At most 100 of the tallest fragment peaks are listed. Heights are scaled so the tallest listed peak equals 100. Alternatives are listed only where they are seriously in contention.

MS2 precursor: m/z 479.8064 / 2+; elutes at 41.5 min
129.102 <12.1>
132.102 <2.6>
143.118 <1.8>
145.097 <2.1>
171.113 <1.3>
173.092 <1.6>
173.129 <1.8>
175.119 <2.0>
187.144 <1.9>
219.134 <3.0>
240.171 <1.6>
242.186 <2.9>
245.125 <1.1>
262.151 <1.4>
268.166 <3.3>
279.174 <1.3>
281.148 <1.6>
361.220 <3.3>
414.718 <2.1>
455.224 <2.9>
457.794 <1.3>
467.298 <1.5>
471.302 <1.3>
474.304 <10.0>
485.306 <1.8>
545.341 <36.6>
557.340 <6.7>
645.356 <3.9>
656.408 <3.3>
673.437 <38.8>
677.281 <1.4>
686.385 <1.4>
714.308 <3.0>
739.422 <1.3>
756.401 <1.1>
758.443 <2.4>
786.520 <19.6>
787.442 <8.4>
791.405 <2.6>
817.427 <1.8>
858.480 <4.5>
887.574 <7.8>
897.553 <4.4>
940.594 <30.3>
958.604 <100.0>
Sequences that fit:
1) ATIKALVSR, probability 99%
Modified residues: none | Chemical formula: C42H79N13O12 | Monoisotopic mass: 957.5971 Da | Precursor error: +1.2 ppm | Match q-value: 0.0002 | Protein: Prostaglandin E2 receptor EP3 subtype (PTGER3, P43115) | Position in protein: 251-259 | Observed mass: 957.598 Da
Peak labels:
- 145.097: a2
- 173.092: b2
- 175.119: y1
- 245.125: y2-NH3
- 262.151: y2
- 268.166: b3-H2O
- 361.220: y3
- 467.298: b5-H2O
- 474.304: y4
- 485.306: b5
- 545.341: y5
- 656.408: y6-NH3
- 673.437: y6
- 786.520: y7
- 887.574: y8
- 958.604: prec

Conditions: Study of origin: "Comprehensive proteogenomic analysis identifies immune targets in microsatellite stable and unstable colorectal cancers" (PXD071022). Sample source (organism): Homo sapiens. Sample conditions: material: primary tumor tissue (colon); clinical group: gastrointestinal stromal tumor; extract: HLA class I peptides (W6/32 immunoprecipitation). Data were acquired on peptides that had not been treated with a protease. For these measurements the instrument was Orbitrap Ascend.